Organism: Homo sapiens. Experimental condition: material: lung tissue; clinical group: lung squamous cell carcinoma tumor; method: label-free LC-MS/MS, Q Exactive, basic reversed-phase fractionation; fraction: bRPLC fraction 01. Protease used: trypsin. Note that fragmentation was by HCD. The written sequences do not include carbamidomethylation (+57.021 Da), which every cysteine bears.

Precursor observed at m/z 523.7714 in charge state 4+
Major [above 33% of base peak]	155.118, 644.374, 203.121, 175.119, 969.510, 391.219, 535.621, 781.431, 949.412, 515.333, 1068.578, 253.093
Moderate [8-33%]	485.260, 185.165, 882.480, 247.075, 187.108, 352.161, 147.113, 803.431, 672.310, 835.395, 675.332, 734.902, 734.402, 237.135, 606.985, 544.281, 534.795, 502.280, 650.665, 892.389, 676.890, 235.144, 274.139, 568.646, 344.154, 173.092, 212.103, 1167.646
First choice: [Carbamyl]-VMDVHDGKVVSTHEQVLR
Probability correct: 99%
Mods: carbamylation on the N-terminus | Share of listed intensity explained: 62% | Bonds covered: 14 of 17 | Species: Homo sapiens
Ions assigned:
- 644.374: y5+
- 175.119: y1+
- 969.510: y8+
- 391.219: y6++
- 535.621: y14+++
- 781.431: y6+
- 515.333: y4+
- 1068.578: y9+
- 253.093: internal HD
- 485.260: y8++
- 882.480: y7+
- 247.075: internal MD
- 187.108: internal VS
- 352.161: internal DVH
- 734.902: y13++ 13C
- 734.402: y13++
- 237.135: internal VH
- 606.985: y16+++
- 534.795: y9++
- 650.665: y17+++
- 676.890: y12++
- 568.646: y15+++
- 1167.646: y10+